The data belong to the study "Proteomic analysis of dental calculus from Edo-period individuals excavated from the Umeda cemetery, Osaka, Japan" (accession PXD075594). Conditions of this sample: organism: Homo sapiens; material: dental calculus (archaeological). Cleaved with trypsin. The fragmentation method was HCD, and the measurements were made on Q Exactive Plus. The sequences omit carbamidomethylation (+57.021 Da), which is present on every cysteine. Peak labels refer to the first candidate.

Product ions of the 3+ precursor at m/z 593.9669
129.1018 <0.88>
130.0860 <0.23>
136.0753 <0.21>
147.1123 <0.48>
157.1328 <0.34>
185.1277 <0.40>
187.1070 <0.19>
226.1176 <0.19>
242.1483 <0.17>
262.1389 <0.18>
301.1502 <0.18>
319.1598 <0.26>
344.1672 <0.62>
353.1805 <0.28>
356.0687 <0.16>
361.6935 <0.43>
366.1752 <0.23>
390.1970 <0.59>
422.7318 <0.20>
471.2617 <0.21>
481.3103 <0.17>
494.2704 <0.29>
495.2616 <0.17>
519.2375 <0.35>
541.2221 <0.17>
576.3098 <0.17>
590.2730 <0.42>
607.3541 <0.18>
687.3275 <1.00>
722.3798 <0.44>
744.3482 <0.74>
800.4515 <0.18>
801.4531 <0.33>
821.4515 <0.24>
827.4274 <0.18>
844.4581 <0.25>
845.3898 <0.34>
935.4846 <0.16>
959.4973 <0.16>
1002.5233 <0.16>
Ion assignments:
147.1123,y1+ +K
262.1389,y2+ +D
319.1598,y3+ +G
390.1970,y4+ +A
519.2375,y5+ +E
590.2730,y6+ +A
687.3275,y7+ +P
344.1672,y7++
744.3482,y8+ +G
845.3898,y9+ +T
494.2704,b4+
607.3541,b5+ +I
722.3798,b6+ +D
361.6935,b6++
821.4515,b7+ +V
935.4846,b8+ +N
129.1018,y1-H2O+
130.0860,y1-NH3+
301.1502,y3-H2O+
353.1805,b6-NH3++
226.1176,internal GPA
366.1752,internal LDH
541.2221,internal PAEAGD
Candidate: KLDHIDVNTGPAEAGDK (99%)
Modifications: none
Precursor error: -0.6 ppm
Explained intensity: 71%
Bond coverage: 13 of 16
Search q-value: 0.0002
Measured neutral mass: 1778.879 Da